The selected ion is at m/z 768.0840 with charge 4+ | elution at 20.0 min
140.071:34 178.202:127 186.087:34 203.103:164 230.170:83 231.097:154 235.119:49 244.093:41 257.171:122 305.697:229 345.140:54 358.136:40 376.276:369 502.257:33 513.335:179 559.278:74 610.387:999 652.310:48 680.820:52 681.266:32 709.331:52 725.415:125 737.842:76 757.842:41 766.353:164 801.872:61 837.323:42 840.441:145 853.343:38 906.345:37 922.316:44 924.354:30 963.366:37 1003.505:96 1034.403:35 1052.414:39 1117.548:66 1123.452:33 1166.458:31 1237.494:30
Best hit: TENAGDQHGGGGGGGSGAAGGGGGENYDDPHK(tmt)
Chance of being right: 0.99
Alternatives: none
Mods: a TMT 6/10/11-plex tag on K32
Formula: C119[13C]4H182N41[15N]O51
Monoisotopic mass: 3068.3044 Da
Explained intensity: 87%
Bonds covered: 16 of 31
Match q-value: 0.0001
From protein: Heterogeneous nuclear ribonucleoprotein L (Hnrnpl, Q8R081)
Protein positions: 63-94
Protein's organism: Mus musculus
What each peak is: internal NA (186.09) | a2 (203.10) | cleaved tag (230.17) | b2 (231.10) | internal PH (235.12) | internal EN (244.09) | y2++ (257.17) | y3++ (305.70) | b3 (345.14) | internal NAGD (358.14) | y1 (376.28) | y6++ (502.26) | y2 (513.34) | y7++ (559.28) | y3 (610.39) | y9++ (652.31) | y10++ (680.82) | y11++ (709.33) | y4 (725.42) | y12++ (737.84) | y13-NH3++ (757.84) | y13++ (766.35) | y14++ (801.87) | y5 (840.44) | b8 (853.34) | y6 (1003.51) | y7 (1117.55)

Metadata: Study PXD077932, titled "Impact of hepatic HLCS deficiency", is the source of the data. The sample is from Mus musculus. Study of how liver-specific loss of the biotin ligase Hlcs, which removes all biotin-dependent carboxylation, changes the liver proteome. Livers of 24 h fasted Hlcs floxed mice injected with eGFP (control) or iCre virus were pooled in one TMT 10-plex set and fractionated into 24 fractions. Conditions of this sample: run type: fraction series; material: liver; genotype: Hlcs floxed; time: 24 h fasted; tmt mix: eGFP-injected control and iCre-injected Hlcs liver knockout; fraction: 11. The sample was digested using trypsin. The instrument in this experiment was Orbitrap Fusion Lumos; ions were fragmented by HCD.